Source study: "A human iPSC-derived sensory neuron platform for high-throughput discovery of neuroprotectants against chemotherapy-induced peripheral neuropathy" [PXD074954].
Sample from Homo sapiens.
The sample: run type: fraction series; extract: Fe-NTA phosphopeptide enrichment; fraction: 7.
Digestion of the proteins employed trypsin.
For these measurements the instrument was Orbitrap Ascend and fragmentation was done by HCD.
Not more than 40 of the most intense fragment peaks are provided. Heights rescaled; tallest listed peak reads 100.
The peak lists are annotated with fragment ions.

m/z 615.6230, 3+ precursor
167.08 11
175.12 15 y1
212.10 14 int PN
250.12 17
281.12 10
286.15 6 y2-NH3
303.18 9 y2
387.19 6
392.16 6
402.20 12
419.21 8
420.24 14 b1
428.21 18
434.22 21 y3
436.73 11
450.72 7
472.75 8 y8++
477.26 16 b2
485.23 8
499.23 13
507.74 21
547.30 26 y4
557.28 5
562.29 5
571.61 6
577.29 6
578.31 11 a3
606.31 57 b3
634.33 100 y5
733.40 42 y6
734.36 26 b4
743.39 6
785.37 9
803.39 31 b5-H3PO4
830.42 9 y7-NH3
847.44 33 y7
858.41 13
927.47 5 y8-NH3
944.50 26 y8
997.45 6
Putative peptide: [+304.2071]-DGEQS[+79.9663]PNVSLMQR
Conf.: 99%
Molecular formula: C66[13C]7H123N20[15N]2O29PS | Calculated mass: 1843.8460 Da | Error: +0.6 ppm | Intensity explained: 70% | Bonds covered: 12 of 12 | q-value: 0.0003 | Organism: Homo sapiens | Precursor neutral mass: 1843.847 Da